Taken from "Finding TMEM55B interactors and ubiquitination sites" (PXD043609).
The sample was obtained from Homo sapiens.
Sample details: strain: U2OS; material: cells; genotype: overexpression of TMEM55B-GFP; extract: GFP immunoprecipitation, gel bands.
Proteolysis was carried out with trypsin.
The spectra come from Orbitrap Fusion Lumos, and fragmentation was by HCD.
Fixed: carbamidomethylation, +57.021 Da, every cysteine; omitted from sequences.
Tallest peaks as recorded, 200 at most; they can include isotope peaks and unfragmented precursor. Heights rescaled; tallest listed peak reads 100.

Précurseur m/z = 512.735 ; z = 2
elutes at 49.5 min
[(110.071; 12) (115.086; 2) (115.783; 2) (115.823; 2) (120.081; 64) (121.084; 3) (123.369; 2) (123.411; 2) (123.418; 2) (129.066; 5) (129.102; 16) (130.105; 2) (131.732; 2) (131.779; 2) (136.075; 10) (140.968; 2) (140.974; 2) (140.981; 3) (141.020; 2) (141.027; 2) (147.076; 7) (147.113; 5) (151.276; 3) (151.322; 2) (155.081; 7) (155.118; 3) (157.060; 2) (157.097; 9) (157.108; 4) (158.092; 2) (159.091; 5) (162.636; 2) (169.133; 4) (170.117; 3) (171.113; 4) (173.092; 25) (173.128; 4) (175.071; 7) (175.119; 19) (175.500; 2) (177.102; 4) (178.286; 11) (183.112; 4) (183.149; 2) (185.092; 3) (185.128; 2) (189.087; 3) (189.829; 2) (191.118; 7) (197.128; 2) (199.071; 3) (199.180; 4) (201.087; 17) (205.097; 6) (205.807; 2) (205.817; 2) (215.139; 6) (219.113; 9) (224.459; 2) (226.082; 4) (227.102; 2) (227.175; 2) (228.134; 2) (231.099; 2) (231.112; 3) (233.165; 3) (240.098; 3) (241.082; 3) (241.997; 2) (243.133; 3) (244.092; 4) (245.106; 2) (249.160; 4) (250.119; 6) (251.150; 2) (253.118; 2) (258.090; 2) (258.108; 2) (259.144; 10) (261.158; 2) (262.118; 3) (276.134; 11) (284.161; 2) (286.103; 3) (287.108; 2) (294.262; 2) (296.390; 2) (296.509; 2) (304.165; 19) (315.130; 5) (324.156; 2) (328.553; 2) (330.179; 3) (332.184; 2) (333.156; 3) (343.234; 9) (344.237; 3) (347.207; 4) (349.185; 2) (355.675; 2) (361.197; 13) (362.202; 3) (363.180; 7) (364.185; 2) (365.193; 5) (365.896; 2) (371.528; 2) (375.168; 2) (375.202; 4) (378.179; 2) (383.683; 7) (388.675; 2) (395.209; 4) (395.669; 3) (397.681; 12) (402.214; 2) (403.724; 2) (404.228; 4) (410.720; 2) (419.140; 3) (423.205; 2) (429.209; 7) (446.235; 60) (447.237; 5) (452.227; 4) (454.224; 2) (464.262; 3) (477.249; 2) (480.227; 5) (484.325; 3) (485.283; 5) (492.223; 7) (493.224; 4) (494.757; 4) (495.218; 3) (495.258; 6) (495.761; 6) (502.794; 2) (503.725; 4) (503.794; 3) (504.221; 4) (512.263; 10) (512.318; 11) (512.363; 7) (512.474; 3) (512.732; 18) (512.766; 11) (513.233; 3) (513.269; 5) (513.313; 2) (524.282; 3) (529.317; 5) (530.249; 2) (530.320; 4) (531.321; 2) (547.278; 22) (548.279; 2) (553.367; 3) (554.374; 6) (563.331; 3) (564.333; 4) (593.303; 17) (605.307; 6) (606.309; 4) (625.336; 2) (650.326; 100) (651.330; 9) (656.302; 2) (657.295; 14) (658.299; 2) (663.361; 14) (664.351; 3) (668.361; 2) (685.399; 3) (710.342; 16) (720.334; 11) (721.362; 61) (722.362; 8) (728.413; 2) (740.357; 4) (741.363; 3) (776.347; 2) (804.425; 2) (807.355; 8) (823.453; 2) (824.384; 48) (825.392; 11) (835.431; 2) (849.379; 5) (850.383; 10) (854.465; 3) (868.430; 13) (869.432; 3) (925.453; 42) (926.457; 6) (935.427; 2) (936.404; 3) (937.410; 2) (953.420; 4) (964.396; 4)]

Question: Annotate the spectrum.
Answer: 136.075 is imm Y, 157.108 is y1-H2O, 158.092 is y1-NH3, 159.091 is imm W, 173.092 is a2, 175.119 is y1, 201.087 is b2, 315.130 is b3, 355.675 is y4²⁺, 361.197 is y2, 362.202 is y2 M+1, 503.725 is parent-H2O²⁺, 512.732 is parent²⁺, 513.233 is parent²⁺ M+1, 530.249 is y3-NH3, 547.278 is y3, 548.279 is y3 M+1, 710.342 is y4, 807.355 is y5-NH3, 824.384 is y5, 825.392 is y5 M+1, 936.404 is y6-NH3, 937.410 is y6-NH3 M+1, 953.420 is y6

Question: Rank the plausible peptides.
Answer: AENYWWR 0.99

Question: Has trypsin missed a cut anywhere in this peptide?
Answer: No missed cleavages.